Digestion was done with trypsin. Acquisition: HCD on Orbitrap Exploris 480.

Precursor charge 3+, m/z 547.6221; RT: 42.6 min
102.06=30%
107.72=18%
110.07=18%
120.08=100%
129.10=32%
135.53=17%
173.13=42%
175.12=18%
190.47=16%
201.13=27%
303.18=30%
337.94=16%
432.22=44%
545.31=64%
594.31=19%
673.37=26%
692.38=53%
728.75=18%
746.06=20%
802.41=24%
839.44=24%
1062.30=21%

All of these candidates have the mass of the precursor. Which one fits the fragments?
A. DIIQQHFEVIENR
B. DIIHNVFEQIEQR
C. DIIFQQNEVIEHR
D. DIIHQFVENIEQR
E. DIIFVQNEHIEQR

The answer is B. Ion types: b and y; matched: 1 for A, 8 for B, 1 for C, 4 for D and 4 for E.

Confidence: almost certain
Matched peaks: immonium F = 120.08 | y4 = 545.31 | b6 = 692.38 | y3 = 432.22 | immonium E = 102.06 | y2 = 303.18 | a2 = 201.13 | y5 = 673.37 | y6 = 802.41 | b7 = 839.44 | y1 = 175.12 | immonium H = 110.07